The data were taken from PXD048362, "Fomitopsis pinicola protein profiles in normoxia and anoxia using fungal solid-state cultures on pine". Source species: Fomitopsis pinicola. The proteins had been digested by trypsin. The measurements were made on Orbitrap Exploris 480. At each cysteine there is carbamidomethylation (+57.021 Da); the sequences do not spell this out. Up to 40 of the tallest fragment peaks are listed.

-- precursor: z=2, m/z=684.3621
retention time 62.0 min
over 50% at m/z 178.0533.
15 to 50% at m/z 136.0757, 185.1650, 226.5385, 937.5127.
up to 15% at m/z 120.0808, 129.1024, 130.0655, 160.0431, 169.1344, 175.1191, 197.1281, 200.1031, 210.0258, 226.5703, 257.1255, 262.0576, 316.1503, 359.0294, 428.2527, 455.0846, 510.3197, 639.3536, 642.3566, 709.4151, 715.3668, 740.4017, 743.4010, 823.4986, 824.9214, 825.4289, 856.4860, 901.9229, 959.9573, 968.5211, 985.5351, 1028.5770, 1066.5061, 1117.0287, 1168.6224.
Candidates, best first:
1) AQSLDLTYSLTR - 90%
PTMs: none; Chemical formula: C59H98N16O21; Calculated mass: 1366.7092 Da; Precursor error: +0.3 ppm; Matched intensity: 17%; Cleavages seen: 5 of 11; Precursor neutral mass: 1366.710 Da
Assigned peaks:
136.08 imm(Y)
175.12 y(1)
1168.62 y(10)
968.52 y(8)
200.10 b(2)
740.40 y(6)
639.35 y(5)